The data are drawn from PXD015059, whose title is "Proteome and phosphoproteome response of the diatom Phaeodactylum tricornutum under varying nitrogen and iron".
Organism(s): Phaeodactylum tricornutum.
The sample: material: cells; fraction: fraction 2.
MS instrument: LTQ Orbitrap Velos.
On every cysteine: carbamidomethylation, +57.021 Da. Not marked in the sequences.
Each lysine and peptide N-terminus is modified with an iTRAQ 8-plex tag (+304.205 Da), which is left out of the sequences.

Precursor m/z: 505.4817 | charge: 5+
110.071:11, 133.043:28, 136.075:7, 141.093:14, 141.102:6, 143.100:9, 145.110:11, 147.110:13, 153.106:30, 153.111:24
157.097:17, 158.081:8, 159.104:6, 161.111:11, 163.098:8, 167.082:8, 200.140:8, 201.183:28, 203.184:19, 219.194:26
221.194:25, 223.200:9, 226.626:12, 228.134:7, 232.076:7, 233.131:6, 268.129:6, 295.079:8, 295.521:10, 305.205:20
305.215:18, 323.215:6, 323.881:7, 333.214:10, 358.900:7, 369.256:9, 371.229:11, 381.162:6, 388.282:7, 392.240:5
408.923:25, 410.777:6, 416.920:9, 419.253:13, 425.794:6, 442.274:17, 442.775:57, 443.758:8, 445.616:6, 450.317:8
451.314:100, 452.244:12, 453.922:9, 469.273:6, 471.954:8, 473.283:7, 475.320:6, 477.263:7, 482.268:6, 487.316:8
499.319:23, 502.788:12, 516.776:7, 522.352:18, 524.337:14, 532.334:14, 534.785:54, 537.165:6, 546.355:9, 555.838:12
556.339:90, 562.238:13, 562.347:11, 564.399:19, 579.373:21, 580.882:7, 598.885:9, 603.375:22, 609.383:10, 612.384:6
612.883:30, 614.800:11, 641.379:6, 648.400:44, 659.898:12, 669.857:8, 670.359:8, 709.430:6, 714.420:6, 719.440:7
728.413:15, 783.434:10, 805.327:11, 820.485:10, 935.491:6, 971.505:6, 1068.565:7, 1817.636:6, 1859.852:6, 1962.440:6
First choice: M(+15.99)KINIACPSTGM(+15.99)QK
Match probability: 0.99
Other possibilities: nothing close
Chemical formula: C86[13C]21H187N28[15N]3O31S3
Theoretical neutral mass: 2522.3787 Da
Intensity explained: 40%
Bonds covered: 11 of 13
Neutral mass: 2522.372 Da
Fragment assignments: {"451.314": "y1", "556.339": "b4 2+", "442.775": "b2 2+", "534.785": "y7 2+", "648.400": "b6 2+", "612.883": "b5 2+", "133.043": "imm C(cam)", "499.319": "b3 2+", "579.373": "y2", "305.215": "intact tag", "728.413": "b7 2+", "502.788": "y7-CH4SO 2+", "452.244": "b1", "614.800": "y8 2+", "562.347": "y2-NH3", "783.434": "y4", "820.485": "y5-CH4SO", "1068.565": "y7", "719.440": "y4-CH4SO", "971.505": "y6"}